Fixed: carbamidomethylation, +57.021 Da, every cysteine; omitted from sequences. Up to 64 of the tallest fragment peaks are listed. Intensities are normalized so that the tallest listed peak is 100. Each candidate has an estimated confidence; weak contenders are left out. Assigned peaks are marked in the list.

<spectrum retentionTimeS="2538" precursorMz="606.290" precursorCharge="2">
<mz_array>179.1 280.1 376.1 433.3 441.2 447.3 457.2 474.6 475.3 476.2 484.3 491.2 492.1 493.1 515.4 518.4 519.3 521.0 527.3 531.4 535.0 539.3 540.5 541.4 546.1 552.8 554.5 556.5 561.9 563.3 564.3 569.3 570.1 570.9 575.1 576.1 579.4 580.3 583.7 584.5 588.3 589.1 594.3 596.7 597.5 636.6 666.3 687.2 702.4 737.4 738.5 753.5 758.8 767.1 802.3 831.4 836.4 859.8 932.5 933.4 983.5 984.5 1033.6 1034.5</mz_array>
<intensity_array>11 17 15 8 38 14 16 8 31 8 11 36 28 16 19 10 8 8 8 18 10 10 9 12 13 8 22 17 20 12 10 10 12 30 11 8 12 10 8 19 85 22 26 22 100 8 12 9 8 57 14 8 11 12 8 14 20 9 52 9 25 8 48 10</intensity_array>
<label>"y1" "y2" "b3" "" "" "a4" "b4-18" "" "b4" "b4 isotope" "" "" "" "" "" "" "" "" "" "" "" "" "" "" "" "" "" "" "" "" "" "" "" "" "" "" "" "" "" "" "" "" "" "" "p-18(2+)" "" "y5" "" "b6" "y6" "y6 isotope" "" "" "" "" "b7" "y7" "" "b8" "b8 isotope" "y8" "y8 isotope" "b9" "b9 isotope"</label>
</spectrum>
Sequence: IDFVARETTC
Estimated probability: 99%
Formula: C51H82N14O18S
Intensity explained: 41%
Backbone bonds with an ion: 8 of 9
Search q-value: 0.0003
Observed mass: 1210.565 Da
Residues whose order the peaks leave open: I1-D2

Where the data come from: Organism: Homo sapiens. Conditions of this sample: method: Orbitrap Fusion Lumos, chymotrypsin digest, CID. The protease used was chymotrypsin. Ions fragmented via CID. MS2 resolution: low (0.5 m/z tolerance).